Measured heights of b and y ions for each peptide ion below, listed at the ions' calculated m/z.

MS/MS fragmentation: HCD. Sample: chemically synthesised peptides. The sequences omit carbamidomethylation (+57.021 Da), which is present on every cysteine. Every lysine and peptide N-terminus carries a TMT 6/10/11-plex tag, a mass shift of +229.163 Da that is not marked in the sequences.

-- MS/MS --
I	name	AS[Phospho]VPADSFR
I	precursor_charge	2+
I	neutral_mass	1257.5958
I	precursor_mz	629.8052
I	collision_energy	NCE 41
ProductMz | int | Annotation
175.119 | 69 | y1
301.207 | 32 | b1
322.187 | 9 | y2
409.219 | 100 | y3
468.206 | 5 | b2
524.246 | 4 | y4
567.274 | 3 | b3
595.283 | 2 | y5
692.336 | 23 | y6
791.405 | 8 | y7

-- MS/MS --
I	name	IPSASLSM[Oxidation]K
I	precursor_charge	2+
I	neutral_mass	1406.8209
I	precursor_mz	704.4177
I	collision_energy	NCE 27
ProductMz | int | Annotation
343.254 | 100 | b1
376.276 | 3 | y1
533.294 | 14 | y8^2
610.343 | 3 | y3
1065.581 | 33 | y8

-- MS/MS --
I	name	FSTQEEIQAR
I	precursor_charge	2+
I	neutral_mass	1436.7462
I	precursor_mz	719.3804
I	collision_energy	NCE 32
ProductMz | int | Annotation
175.119 | 52 | y1
246.156 | 10 | y2
374.215 | 9 | y3
377.239 | 45 | b1
464.271 | 20 | b2
487.299 | 48 | y4
565.318 | 16 | b3
616.341 | 32 | y5
693.377 | 29 | b4
745.384 | 12 | y6
822.419 | 46 | b5
873.442 | 14 | y7
951.462 | 100 | b6
974.490 | 22 | y8
1061.522 | 71 | y9
1064.546 | 38 | b7
1192.605 | 23 | b8
1263.642 | 21 | b9

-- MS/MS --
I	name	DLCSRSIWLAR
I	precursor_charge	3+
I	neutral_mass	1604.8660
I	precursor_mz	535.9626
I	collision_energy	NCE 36
ProductMz | int | Annotation
175.119 | 100 | y1
246.156 | 11 | y2
273.163 | 3 | y4^2
345.197 | 33 | b1
359.240 | 15 | y3
373.221 | 7 | y6^2
431.226 | 20 | b5^2
451.272 | 4 | y7^2
458.281 | 20 | b2
474.742 | 7 | b6^2
494.788 | 7 | y8^2
531.284 | 27 | b7^2
545.319 | 47 | y4
574.803 | 6 | y9^2
618.312 | 18 | b3
624.324 | 59 | b8^2
631.345 | 66 | y10^2
658.404 | 19 | y5
680.866 | 59 | b9^2
705.344 | 8 | b4
716.384 | 42 | b10^2
745.436 | 45 | y6
1061.561 | 3 | b7
1247.640 | 5 | b8

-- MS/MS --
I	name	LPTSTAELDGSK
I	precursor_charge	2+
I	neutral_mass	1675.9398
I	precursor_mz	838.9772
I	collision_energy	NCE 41
ProductMz | int | Annotation
343.254 | 93 | b1
376.276 | 28 | y1
440.307 | 4 | b2
463.308 | 15 | y2
520.329 | 100 | y3
541.355 | 7 | b3
628.387 | 6 | b4
635.356 | 25 | y4
729.434 | 8 | b5
748.440 | 22 | y5
800.472 | 5 | b6
877.483 | 10 | y6
929.514 | 7 | b7
948.520 | 8 | y7
1042.598 | 2 | b8
1049.568 | 4 | y8
1136.600 | 5 | y9
1157.625 | 5 | b9
1237.647 | 3 | y10
1334.700 | 11 | y11